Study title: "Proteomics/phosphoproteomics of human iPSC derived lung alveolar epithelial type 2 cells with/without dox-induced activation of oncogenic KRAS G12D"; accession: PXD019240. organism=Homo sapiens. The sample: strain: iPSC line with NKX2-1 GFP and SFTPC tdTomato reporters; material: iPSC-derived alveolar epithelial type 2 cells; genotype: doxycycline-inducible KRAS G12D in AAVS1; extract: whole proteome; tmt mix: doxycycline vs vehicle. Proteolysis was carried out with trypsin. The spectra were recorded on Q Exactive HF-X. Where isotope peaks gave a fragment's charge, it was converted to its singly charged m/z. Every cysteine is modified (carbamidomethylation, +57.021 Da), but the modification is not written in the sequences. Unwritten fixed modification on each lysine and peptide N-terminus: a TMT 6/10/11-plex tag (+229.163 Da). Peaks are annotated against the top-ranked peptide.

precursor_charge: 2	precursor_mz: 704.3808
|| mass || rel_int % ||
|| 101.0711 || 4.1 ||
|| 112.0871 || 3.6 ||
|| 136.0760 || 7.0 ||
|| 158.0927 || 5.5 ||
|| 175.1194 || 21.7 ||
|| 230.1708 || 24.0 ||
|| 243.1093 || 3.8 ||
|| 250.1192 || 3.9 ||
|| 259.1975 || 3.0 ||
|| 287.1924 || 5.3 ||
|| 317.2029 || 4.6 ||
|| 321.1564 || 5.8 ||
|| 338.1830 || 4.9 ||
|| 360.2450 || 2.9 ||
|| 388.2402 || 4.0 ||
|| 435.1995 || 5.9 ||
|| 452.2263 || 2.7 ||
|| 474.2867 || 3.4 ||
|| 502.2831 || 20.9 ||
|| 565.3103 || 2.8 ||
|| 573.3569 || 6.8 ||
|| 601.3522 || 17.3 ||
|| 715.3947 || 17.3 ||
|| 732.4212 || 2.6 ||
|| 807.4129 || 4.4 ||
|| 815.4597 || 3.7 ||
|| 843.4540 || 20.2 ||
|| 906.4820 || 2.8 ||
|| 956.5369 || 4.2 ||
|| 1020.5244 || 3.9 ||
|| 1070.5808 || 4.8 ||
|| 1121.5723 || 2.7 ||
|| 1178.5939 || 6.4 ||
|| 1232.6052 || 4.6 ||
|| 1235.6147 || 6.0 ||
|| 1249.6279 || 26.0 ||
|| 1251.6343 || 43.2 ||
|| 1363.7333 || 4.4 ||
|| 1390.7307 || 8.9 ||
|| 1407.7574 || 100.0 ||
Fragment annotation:
175.12: y1
338.18: y2
452.23: y3
565.31: y4
807.41: y6
906.48: y7
1020.52: y8
1121.57: y9
287.19: b1
388.24: b2
502.28: b3
601.35: b4
715.39: b5
843.45: b6
956.54: b7
1070.58: b8
158.09: y1-NH3
321.16: y2-NH3
435.20: y3-NH3
259.20: a1
360.25: a2
474.29: a3
573.36: a4
815.46: a6
1407.76: parent
243.11: internal-NQ
101.07: Q immonium
112.09: R-NH3 immonium
136.08: Y immonium
230.17: whole tag
Potential peptides:
1. GTNVNQLNYR: high
Mods: only the fixed ones | Molecular formula: C57[13C]4H99N18[15N]O19 | Mass error: +0.1 ppm | Matched intensity: 74% | Backbone bonds with an ion: 9 of 9 | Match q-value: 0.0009 | Protein match: Inositol polyphosphate 5-phosphatase OCRL (OCRL, Q01968) | Protein positions: 505-514 | Species: Homo sapiens | Precursor neutral mass: 1406.747 Da